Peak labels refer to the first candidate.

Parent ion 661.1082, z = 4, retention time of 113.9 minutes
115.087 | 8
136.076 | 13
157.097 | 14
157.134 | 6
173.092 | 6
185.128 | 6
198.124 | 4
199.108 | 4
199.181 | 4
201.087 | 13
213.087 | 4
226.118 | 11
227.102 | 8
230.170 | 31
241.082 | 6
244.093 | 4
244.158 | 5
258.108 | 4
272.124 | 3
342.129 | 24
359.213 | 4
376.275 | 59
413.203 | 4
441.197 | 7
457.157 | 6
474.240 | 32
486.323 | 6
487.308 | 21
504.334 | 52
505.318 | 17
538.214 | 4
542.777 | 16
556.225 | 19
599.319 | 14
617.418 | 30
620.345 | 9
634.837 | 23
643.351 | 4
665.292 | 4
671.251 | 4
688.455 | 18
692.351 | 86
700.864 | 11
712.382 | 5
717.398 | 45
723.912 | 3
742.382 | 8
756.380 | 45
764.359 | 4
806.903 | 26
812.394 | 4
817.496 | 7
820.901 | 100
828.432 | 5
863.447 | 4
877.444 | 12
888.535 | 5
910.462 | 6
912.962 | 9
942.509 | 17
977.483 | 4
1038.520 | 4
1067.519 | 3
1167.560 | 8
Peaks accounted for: 157.134 is internal IA-28; 173.092 is internal AE-28; 185.128 is internal IA; 199.108 is internal PE-28; 201.087 is internal AE; 227.102 is internal PE; 230.170 is whole tag; 244.093 is internal DQ; 244.158 is y2-17^2; 258.108 is internal QE; 272.124 is internal AEA; 359.213 is b1; 376.275 is y1; 474.240 is b2; 486.323 is y2-18; 487.308 is y2-17; 504.334 is y2; 542.777 is b7^2; 599.319 is b8^2; 617.418 is y3; 634.837 is b9^2; 688.455 is y4; 692.351 is b10^2; 712.382 is b4-17; 756.380 is b11^2; 812.394 is b12-17^2; 817.496 is y5; 820.901 is b12^2; 877.444 is b13^2; 888.535 is y6; 912.962 is b14^2; 977.483 is b15^2; 1067.519 is b7-17
Likeliest peptide: (tmt)-EDVRPEEIADQELAEALQK(tmt)
Match probability: 99%
Formula: C108[13C]8H191N27[15N]2O40; Calculated mass: 2640.4012 Da; Precursor mass error: +0.9 ppm; Explained intensity: 68%; Bonds covered: 14 of 18; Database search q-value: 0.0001; Measured neutral mass: 2640.404 Da; Order not fixed by the main ion series: V3-E7

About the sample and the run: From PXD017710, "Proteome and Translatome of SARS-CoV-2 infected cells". Derived from Homo sapiens. Recorded for this sample: run type: fraction series; material: cells; fraction: 1. Enzyme: trypsin. Fragment spectra were generated by HCD and measured on Q Exactive HF.